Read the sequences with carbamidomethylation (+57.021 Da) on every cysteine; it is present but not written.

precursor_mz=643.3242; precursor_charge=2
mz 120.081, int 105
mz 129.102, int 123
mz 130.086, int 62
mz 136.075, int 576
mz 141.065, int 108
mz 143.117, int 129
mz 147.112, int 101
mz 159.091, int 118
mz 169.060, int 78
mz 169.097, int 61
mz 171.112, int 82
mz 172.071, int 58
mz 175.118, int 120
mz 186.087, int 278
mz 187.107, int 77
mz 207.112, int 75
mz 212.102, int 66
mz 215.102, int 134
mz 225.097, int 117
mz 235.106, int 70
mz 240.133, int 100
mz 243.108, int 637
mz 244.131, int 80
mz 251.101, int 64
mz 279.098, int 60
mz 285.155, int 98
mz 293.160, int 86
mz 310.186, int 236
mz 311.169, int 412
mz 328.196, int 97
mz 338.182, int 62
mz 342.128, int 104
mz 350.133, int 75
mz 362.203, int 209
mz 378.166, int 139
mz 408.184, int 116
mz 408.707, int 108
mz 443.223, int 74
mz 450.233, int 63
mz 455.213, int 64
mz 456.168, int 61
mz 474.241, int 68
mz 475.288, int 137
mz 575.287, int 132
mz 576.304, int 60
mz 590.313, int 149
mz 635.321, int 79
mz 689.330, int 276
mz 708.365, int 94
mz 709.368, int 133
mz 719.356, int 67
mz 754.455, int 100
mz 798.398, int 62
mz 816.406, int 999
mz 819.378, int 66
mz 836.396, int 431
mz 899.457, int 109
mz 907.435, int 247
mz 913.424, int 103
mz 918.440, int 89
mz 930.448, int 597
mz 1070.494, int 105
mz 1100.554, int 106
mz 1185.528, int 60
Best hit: ANGINPEDLSQK, probability 99%
Formula: C53H88N16O21
Precursor error: +2.2 ppm
Share of listed intensity explained: 44%
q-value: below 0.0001
Interpreted peaks: y1+ = 147.112 | y3+ = 362.203 | y4+ = 475.288 | y5+ = 590.313 | y6+ = 719.356 | y7+ = 816.406 | y7++ = 408.707 | y8+ = 930.448 | y10+ = 1100.554 | b2+ = 186.087 | b3+ = 243.108 | y1-H2O+ = 129.102 | y1-NH3+ = 130.086 | y7-H2O+ = 798.398 | y8-NH3+ = 913.424 | b2-NH3+ = 169.060 | b3-H2O+ = 225.097 | b4-H2O+ = 338.182 | internal NGI = 285.155 | internal PED = 342.128 | internal PEDL = 455.213 | internal NPED = 456.168
Likely interfering peptide: VDYAFNTNANR (2+), giving y1+ = 175.118 | b2+ = 215.102 | b3+ = 378.166 | y4+ = 474.241 | y5+ = 575.287 | y6+ = 689.330 | y7+ = 836.396 | y8+ = 907.435 | y9+ = 1070.494 | y10+ = 1185.528

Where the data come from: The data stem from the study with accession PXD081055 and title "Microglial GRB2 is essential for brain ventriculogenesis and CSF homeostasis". Taxon: Mus musculus. The sample: material: whole brain; genotype: wild type (Grb2 fl/fl control). Digest: trypsin. These are HCD spectra acquired on Q Exactive Plus.